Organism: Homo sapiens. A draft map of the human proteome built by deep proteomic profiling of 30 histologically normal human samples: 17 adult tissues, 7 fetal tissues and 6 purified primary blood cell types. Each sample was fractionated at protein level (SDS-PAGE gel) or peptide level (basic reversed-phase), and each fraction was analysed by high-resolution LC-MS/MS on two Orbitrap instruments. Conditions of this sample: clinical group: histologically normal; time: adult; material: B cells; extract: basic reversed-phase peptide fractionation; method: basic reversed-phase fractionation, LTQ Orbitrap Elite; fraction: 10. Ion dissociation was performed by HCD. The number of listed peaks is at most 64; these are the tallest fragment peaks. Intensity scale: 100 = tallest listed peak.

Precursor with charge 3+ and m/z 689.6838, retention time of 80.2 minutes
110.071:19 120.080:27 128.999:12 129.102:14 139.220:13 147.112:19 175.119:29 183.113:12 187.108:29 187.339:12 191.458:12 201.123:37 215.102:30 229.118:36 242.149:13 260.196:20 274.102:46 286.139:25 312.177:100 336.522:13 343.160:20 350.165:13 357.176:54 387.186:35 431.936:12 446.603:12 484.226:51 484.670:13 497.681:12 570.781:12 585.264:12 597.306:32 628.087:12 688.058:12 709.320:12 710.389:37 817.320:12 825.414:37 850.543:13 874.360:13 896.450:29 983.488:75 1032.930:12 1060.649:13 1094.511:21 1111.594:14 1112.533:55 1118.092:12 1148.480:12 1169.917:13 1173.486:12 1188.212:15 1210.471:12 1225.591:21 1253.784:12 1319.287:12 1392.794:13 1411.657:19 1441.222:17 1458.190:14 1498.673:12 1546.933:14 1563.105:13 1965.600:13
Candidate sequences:
1. GAIDVLSADLESADLLGDHR	0.99
Modifications: none
Matched intensity: 59%
Bonds covered: 12 of 19
Assignments:
110.071 19 Imm-H
120.080 27 none
128.999 12 none
129.102 14 none
139.220 13 none
147.112 19 none
175.119 29 y1
183.113 12 int LS-H2O
187.108 29 int DV-CO
187.339 12 none
191.458 12 none
201.123 37 int LS
215.102 30 int DV
229.118 36 int ID
242.149 13 b3
260.196 20 none
274.102 46 int SAD
286.139 25 int LGD
312.177 100 y2
336.522 13 none
343.160 20 none
350.165 13 none
357.176 54 b4
387.186 35 int LSAD
431.936 12 none
446.603 12 none
484.226 51 y4
484.670 13 none
497.681 12 none
570.781 12 none
585.264 12 none
597.306 32 y5
628.087 12 none
688.058 12 none
709.320 12 none
710.389 37 y6
817.320 12 none
825.414 37 y7
850.543 13 none
874.360 13 none
896.450 29 y8
983.488 75 y9
1032.930 12 none
1060.649 13 none
1094.511 21 y10-H2O
1111.594 14 none
1112.533 55 y10
1118.092 12 none
1148.480 12 none
1169.917 13 none
1173.486 12 none
1188.212 15 none
1210.471 12 none
1225.591 21 none
1253.784 12 none
1319.287 12 none
1392.794 13 none
1411.657 19 y13
1441.222 17 none
1458.190 14 none
1498.673 12 none
1546.933 14 none
1563.105 13 none
1965.600 13 none